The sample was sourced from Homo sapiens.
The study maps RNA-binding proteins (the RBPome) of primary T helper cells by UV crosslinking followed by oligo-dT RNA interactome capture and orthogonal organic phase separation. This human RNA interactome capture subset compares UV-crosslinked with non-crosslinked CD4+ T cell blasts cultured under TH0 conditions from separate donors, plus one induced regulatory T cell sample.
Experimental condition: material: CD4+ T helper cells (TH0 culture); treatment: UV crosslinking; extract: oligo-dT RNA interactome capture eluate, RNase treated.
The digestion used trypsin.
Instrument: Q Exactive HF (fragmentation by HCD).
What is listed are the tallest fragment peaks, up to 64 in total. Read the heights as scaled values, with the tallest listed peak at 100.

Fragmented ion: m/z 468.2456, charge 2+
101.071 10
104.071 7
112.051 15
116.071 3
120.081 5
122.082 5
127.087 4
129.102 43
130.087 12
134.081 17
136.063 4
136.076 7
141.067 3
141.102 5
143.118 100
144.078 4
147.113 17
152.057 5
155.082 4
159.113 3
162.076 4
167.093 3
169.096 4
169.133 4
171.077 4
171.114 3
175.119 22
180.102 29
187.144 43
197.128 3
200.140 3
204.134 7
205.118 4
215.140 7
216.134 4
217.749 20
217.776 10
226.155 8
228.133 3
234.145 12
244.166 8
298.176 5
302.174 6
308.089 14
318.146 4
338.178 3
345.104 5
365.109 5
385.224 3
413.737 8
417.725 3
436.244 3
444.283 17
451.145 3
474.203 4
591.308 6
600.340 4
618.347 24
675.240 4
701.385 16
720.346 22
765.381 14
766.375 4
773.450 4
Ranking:
1. [+57.0215]-IM[+15.9949]SSPLSK (90%)
Elemental formula: C39H70N10O14S; Theoretical neutral mass: 934.4794 Da; Share of listed intensity explained: 42%; Bonds covered: 5 of 7; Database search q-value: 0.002; Neutral mass: 934.477 Da; Order taken from the database: P5-L6
Assigned peaks:
ion	m/z
y1	147.113
y2	234.145
y4	444.283
y6	618.347
y7	765.381
b1	171.114
b2	318.146
y1-18	129.102
y1-17	130.087
y2-18	216.134
y6-18	600.340
y7-64	701.385
b4-18	474.203
a1	143.118
SPL internal	298.176